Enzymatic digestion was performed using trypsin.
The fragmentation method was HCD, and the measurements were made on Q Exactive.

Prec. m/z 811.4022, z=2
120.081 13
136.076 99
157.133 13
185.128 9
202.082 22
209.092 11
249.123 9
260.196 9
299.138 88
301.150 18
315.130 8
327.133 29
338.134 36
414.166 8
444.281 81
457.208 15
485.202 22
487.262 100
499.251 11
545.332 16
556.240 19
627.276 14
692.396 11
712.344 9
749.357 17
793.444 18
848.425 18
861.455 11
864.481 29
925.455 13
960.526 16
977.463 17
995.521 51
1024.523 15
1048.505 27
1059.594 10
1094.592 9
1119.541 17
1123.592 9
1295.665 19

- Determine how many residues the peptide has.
  The peptide has 14 residues.

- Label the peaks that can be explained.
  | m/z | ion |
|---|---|
| 136.076 | imm. Y |
| 299.138 | a2 |
| 444.281 | y4 |
| 995.521 | y9 |
| 864.481 | y8 |
| 327.133 | b2 |
| 202.082 | int(SN) |
| 1295.665 | y12 |
| 793.444 | y7 |
| 301.150 | int(SNV) |
| 545.332 | y5 |
| 627.276 | b5 |
| 120.081 | imm. F |
| 692.396 | y6 |
| 260.196 | y2 |
| 1094.592 | y10 |
| 249.123 | int(TF) |
| 414.166 | b3 |

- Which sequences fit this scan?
  1. YYSNVMATFTPSLK (confidence 99%)
Probably mixed in: EPEFAAEVFDPASGR [z=2] - y5 487.262, y7 749.357, y8 848.425, y9 977.463, y10 1048.505, y11 1119.541